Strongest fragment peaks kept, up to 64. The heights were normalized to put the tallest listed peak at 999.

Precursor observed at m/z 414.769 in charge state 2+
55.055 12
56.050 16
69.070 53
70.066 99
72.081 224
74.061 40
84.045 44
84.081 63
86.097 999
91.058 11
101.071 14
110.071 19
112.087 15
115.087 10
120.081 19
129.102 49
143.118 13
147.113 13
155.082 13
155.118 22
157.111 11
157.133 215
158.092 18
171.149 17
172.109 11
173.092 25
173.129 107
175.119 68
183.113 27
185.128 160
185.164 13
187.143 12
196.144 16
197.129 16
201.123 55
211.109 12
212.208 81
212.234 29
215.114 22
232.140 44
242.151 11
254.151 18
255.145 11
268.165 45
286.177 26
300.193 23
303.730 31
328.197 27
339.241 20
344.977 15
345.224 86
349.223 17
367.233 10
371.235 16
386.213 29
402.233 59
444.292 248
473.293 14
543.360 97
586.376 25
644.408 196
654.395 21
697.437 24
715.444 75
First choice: IATVVLGR
How sure: 99%
Other candidates: -
Modifications: none
Chemical formula: C37H69N11O10
Bonds covered: 7 of 7
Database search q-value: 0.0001
Taxon: Fructobacillus tropaeoli
Neutral mass: 827.523 Da
Annotation: immonium V = 72.081 | immonium T = 74.061 | immonium L/I = 86.097 | immonium R-NH3 = 112.087 | int AT-H2O = 155.082 | a2 = 157.133 | y1-NH3 = 158.092 | int AT = 173.092 | int TV-CO = 173.129 | y1 = 175.119 | int TV-H2O = 183.113 | b2 = 185.128 | int TV = 201.123 | y2-NH3 = 215.114 | y2 = 232.140 | b3-H2O = 268.165 | b3 = 286.177 | int TVV = 300.193 | y3-NH3 = 328.197 | y3 = 345.224 | y7-H2O++ = 349.223 | b4-H2O = 367.233 | y4 = 444.292 | y5 = 543.360 | y6 = 644.408 | y7-H2O = 697.437 | y7 = 715.444

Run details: Source organism: Fructobacillus tropaeoli. Recorded for this sample: strain: CRL 2034; material: cell-free extract; medium: MRSf; time: 24 h growth; extract: size-exclusion chromatography selenium peak fraction, trypsin digest. Cleaved with trypsin. For these measurements the instrument was Q Exactive HF and fragmentation was done by HCD.